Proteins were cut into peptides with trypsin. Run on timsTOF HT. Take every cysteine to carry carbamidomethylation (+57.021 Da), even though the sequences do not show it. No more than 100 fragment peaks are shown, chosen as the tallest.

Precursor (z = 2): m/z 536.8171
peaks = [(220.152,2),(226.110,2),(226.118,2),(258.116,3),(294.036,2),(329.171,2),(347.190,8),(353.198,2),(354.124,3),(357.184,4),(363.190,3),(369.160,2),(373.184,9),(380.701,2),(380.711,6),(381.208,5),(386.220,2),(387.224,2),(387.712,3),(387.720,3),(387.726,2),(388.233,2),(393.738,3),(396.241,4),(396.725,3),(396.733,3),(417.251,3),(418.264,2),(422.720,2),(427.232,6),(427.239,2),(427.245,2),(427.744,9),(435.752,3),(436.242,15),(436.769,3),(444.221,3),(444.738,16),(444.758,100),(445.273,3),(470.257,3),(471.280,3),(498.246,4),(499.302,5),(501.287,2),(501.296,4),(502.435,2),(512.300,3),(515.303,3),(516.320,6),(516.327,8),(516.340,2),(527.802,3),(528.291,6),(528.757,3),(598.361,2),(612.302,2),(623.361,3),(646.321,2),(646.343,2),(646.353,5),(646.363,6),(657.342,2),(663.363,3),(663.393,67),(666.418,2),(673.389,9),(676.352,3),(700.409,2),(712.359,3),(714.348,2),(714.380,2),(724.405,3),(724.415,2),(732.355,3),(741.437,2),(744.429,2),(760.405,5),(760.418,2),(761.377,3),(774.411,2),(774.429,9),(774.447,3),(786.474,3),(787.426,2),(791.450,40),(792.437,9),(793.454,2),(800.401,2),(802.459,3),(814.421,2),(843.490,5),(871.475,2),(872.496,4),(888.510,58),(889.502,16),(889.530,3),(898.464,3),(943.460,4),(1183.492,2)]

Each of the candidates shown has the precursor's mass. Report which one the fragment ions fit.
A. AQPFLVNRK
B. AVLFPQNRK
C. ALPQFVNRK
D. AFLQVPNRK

C.

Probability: 99%
Assigned peaks: 226.118 (internal-PQ), 373.184 (internal-PQF), 387.720 (y6-NH3^2), 417.251 (y3), 436.242 (y7-NH3^2), 444.758 (y7^2), 499.302 (y4-NH3), 501.296 (y8^2), 516.327 (y4), 527.802 (precursor-H2O^2), 646.363 (y5-NH3), 663.393 (y5), 774.429 (y6-NH3), 791.450 (y6), 871.475 (y7-NH3), 888.510 (y7)